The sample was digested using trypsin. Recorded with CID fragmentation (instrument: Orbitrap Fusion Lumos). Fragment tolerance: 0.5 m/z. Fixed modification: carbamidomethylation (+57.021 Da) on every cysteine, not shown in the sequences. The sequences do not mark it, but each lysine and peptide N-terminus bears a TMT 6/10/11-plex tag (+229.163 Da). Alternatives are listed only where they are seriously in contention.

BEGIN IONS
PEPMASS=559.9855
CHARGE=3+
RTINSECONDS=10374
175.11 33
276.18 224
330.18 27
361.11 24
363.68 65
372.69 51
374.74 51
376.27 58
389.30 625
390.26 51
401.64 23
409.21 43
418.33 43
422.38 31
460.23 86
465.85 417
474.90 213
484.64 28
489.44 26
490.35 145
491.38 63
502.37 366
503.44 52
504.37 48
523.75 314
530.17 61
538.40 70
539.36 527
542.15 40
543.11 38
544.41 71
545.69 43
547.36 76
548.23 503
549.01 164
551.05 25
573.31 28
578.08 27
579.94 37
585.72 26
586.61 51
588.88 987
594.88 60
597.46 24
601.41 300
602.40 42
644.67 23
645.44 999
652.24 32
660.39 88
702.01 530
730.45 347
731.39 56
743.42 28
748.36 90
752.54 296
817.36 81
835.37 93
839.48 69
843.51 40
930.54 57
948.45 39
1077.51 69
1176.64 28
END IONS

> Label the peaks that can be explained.
175.11 [y1] | 276.18 [y2] | 389.30 [y3] | 502.37 [y4] | 601.41 [y5] | 730.45 [y6] | 843.51 [y7] | 422.38 [y7^2] | 930.54 [y8] | 465.85 [y8^2] | 748.36 [b5] | 835.37 [b6] | 418.33 [b6^2] | 948.45 [b7] | 474.90 [b7^2] | 1077.51 [b8] | 539.36 [b8^2] | 1176.64 [b9] | 588.88 [b9^2] | 645.44 [b10^2] | 702.01 [b11^2] | 752.54 [b12^2] | 817.36 [b6-H2O] | 409.21 [b6-H2O^2] | 743.42 [b12-H2O^2] | 390.26 [y3 M+1] | 503.44 [y4 M+1] | 731.39 [y6 M+1]

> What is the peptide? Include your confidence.
* TGSLCSLEVLITR: 0.99

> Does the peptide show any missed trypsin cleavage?
The peptide contains none.